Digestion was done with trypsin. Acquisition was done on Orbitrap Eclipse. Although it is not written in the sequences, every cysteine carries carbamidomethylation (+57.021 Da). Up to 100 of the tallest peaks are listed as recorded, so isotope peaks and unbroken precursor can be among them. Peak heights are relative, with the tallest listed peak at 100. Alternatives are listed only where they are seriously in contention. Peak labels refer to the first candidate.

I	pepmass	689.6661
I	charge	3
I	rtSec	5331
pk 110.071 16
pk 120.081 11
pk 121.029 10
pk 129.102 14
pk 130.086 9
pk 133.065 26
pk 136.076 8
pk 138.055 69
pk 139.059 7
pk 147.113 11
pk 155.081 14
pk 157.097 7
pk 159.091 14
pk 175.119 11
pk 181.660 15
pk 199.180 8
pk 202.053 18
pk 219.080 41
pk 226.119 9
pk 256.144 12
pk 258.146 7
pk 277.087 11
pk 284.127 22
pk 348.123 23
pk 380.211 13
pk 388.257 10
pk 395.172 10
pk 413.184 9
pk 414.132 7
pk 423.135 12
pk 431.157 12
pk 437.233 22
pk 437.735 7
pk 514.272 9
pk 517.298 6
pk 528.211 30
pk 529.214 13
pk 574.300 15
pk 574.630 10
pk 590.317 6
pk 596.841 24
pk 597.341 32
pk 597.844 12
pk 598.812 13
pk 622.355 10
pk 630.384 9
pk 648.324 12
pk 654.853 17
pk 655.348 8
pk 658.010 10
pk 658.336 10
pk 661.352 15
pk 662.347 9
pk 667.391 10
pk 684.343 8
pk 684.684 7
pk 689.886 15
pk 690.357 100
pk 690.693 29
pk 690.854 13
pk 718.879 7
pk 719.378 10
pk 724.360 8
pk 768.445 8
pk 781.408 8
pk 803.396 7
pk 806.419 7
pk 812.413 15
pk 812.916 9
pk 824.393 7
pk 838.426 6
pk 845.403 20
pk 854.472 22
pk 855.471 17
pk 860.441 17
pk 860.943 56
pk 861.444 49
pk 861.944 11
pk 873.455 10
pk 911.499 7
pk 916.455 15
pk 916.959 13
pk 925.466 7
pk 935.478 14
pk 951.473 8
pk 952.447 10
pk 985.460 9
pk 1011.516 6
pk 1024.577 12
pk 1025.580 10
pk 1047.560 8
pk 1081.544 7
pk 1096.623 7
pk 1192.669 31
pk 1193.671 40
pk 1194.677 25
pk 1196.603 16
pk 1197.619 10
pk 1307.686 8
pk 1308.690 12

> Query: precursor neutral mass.
By the relation M = (m/z − 1.00728) × 3, M is 2065.976 Da.

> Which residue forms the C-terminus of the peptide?
The residue is lysine (K).

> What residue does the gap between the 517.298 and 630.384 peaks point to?
They sit 113.086 apart, and that matches leucine or isoleucine (L/I) (residue mass 113.084).

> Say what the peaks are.
147.113 (y1 +K), 388.257 (y3 +IQ), 517.298 (y4 +E), 630.384 (y5 +L), 854.472 (y7 +SH), 1024.577 (y9 +GI), 1192.669 (y11 +PA), 596.841 (y11^2+), 1307.686 (y12 +D), 718.879 (y13^2+ +E), 860.441 (y15^2+ +PW), 219.080 (b2 +AM[Oxidation]), 348.123 (b3 +E), 129.102 (y1-H2O), 130.086 (y1-NH3), 258.146 (y2-NH3), 803.396 (y14-NH3^2+), 916.455 (y16-NH3^2+), 155.081 (b2-CH4SO), 284.127 (b3-CH4SO), 226.119 (internal-PAG), 395.172 (internal-EPW-H2O), 413.184 (internal-EPW), 431.157 (internal-WED), 528.211 (internal-PWED), 110.071 (imm(H)), 159.091 (imm(W)), 529.214 (internal-PWED iso1), 597.341 (y11^2+ iso1), 597.844 (y11^2+ iso2), 719.378 (y13^2+ iso1), 855.471 (y7 iso1), 916.959 (y16-NH3^2+ iso1), 1025.580 (y9 iso1), 1193.671 (y11 iso1), 1194.677 (y11 iso2), 1308.690 (y12 iso1)

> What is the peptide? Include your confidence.
#1 AM[Oxidation]EPWEDPAGISHLEIQK	98%

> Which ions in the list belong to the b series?
b2 and b3.

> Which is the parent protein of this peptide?
DNA ADP-ribosyl glycohydrolase (darG, O53605), residues 184 to 201.

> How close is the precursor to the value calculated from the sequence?
Computed m/z 689.6666, giving -0.7 ppm error.